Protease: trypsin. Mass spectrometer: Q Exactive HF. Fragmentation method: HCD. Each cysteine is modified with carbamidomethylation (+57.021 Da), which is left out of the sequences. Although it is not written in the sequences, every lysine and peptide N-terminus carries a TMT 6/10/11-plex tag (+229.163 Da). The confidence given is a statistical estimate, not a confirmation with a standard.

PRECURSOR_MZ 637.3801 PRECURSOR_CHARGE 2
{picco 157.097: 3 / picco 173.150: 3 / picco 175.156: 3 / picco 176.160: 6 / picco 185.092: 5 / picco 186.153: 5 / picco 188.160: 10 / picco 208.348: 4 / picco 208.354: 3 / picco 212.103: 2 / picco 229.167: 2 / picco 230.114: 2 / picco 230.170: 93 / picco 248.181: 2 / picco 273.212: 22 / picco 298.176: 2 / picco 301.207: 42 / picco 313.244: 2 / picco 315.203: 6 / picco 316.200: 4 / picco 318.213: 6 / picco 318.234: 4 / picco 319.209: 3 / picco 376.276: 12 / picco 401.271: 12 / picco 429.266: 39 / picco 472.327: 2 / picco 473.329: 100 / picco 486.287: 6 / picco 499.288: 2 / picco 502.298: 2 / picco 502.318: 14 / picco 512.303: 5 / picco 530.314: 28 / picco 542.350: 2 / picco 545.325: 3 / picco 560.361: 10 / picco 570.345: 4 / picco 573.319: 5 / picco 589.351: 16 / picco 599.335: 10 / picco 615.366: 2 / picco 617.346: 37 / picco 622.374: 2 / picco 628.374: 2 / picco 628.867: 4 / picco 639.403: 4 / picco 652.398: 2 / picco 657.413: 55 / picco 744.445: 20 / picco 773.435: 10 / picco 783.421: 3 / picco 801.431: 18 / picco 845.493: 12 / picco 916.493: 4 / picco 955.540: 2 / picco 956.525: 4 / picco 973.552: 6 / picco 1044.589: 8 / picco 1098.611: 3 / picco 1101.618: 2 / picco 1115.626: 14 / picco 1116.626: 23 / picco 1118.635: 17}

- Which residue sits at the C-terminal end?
  K, that is, lysine.

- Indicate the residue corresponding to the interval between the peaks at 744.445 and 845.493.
  Gap: 101.048 | Match: threonine (T) | Residue mass: 101.048

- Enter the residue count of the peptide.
  8 residues.

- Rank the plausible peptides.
  AQTSPSPK, secure, 99%

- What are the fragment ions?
  internal SP-CO 157.097; internal SP 185.092; internal QT-H2O 212.103; internal QT 230.114; intact tag 230.170; a1+ 273.212; b1+ 301.207; y1+ 376.276; a2+ 401.271; b2+ 429.266; y2+ 473.329; a3+ 502.318; b3-H2O+ 512.303; b3+ 530.314; y3-H2O+ 542.350; y3+ 560.361; a4+ 589.351; b4-H2O+ 599.335; b4+ 617.346; precursor-H2O++ 628.374; precursor-NH3++ 628.867; y4-H2O+ 639.403; y4+ 657.413; y5+ 744.445; a6+ 773.435; b6-H2O+ 783.421; b6+ 801.431; y6+ 845.493; y7-H2O+ 955.540; y7-NH3+ 956.525; y7+ 973.552

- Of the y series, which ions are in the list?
  y1, y2, y3, y4, y5, y6 and y7.